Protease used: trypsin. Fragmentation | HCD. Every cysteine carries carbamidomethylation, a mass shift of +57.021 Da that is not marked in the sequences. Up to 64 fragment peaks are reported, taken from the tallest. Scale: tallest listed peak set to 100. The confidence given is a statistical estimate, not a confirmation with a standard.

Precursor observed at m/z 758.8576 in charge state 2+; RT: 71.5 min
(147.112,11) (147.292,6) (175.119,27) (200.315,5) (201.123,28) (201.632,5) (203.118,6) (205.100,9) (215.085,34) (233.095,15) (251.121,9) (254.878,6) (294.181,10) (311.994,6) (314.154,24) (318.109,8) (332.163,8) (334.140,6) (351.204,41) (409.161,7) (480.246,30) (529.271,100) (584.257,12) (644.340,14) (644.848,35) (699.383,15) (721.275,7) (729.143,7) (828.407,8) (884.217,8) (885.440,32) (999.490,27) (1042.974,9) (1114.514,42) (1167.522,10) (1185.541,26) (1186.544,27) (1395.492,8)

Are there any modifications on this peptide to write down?
None to report.

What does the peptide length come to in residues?
It has 15 residues.

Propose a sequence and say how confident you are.
MTVADNGEGIPAADR (near certain, 99%)

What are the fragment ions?
y1	175.119
internal-TV	201.123
a2	205.100
b2-H2O	215.085
b2	233.095
b3-H2O	314.154
b3	332.163
y5	529.271
y7	699.383
y8	828.407
y9	885.440
y10	999.490
y11	1114.514
y12-H2O	1167.522
y12	1185.541
y12 iso1	1186.544

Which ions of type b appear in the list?
b2 and b3.

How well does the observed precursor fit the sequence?
Calculation gives m/z 758.8567, hence an error of +1.2 ppm.